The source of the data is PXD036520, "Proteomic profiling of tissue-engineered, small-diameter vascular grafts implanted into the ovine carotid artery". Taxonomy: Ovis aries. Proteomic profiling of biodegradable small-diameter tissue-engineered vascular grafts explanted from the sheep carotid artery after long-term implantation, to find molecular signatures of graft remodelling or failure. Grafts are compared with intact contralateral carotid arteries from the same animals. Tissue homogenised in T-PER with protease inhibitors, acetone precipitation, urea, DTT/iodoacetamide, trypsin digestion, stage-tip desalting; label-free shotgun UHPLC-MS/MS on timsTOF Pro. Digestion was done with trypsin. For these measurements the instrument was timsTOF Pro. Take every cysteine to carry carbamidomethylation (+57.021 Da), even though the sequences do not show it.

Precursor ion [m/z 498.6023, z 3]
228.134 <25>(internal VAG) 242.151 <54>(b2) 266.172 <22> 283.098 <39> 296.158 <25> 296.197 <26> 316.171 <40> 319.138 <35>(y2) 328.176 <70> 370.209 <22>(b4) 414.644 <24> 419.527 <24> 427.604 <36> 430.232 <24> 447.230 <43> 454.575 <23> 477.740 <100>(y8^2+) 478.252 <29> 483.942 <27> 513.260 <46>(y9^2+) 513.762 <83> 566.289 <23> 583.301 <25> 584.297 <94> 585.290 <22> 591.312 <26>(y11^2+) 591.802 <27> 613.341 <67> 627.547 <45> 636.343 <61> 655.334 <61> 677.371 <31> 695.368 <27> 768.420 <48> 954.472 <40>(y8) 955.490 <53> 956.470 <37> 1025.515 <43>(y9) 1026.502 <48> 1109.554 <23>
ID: [+43.0058]-VVAGVASALAHRYH (35%)
Measured neutral mass: 1492.785 Da